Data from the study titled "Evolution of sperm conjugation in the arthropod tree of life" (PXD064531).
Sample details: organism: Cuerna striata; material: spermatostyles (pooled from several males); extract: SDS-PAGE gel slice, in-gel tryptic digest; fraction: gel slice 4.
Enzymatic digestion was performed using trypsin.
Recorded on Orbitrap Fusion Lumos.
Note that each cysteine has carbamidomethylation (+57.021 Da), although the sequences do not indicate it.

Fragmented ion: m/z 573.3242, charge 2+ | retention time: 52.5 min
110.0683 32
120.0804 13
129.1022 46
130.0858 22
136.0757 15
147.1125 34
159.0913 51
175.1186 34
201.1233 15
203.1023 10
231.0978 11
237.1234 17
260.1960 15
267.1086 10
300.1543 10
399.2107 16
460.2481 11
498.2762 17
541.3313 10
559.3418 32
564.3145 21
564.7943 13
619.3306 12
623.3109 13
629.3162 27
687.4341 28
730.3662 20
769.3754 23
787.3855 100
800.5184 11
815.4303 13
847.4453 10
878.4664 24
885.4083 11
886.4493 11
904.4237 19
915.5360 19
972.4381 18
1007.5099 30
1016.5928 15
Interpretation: ETDLKGELLK
Confidence: 99%
PTMs: none
Molecular formula: C50H88N12O18
Explained intensity: 34%
Cleavages seen: 7 of 9
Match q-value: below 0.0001
Source protein: Protein disulfide-isomerase (g.28161, A0A1B6EMG6)
Order not fixed by the main ion series: G6-L8
Peak assignments: 129.1022 [y1-H2O], 130.0858 [y1-NH3], 147.1125 [y1], 203.1023 [a2], 231.0978 [b2], 260.1960 [y2], 300.1543 [internal GEL], 541.3313 [y5-H2O], 559.3418 [y5], 564.3145 [p-H2O^2], 687.4341 [y6], 800.5184 [y7], 886.4493 [b8], 915.5360 [y8], 1016.5928 [y9]